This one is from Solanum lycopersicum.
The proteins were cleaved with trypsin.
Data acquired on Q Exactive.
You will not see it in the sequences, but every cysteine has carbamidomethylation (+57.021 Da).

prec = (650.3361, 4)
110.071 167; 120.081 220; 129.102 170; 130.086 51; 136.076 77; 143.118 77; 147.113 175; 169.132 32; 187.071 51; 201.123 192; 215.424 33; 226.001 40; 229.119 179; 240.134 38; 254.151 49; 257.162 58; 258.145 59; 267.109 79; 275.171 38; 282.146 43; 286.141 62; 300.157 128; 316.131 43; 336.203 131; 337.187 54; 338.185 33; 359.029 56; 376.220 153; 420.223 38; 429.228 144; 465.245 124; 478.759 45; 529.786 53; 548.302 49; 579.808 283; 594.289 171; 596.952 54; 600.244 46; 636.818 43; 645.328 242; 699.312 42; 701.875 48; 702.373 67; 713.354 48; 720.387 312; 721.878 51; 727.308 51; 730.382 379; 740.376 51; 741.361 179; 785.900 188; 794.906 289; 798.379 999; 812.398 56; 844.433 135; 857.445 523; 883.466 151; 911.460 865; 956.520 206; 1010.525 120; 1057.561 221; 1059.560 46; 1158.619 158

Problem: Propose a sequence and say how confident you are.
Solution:
1. VVHEEFGIVEGLMTTVHATTATQK: confident

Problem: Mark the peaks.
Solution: imm(H) 110.071; imm(F) 120.081; y1-H2O 129.102; y1-NH3 130.086; y1 147.113; int EG 187.071; int TV 201.123; int VE 229.119; y2-H2O 257.162; y2-NH3 258.145; int HE 267.109; y2 275.171; int EGL-H2O 282.146; int VEG 286.141; int EGL 300.157; b3 336.203; y3 376.220; y8-H2O^2 420.223; y8^2 429.228; b4 465.245; y9^2 478.759; y5 548.302; y11^2 579.808; b5 594.289; y12-NH3^2 636.818; y12^2 645.328; y13^2 701.875; y7-H2O 702.373; y7 720.387; y14-NH3^2 721.878; y14^2 730.382; b6 741.361; y15-H2O^2 785.900; y15^2 794.906; b7 798.379; y16^2 844.433; y8 857.445; a8 883.466; b8 911.460; y9 956.520; b9 1010.525; y10 1057.561; y11 1158.619

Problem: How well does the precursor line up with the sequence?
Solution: With a calculated m/z of 650.3363, the error comes to -0.2 ppm.

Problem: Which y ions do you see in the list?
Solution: y1, y2, y3, y5, y7, y8, y9, y10, y11, y12, y13, y14, y15 and y16.

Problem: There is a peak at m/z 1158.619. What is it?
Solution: The peak at m/z 1158.619 belongs to y11, i.e. the last 11 residues (TTVHATTATQK), charge 1+.

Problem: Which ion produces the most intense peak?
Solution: The ion at m/z 798.379 is b7, corresponding to the first 7 residues (VVHEEFG), charge 1+.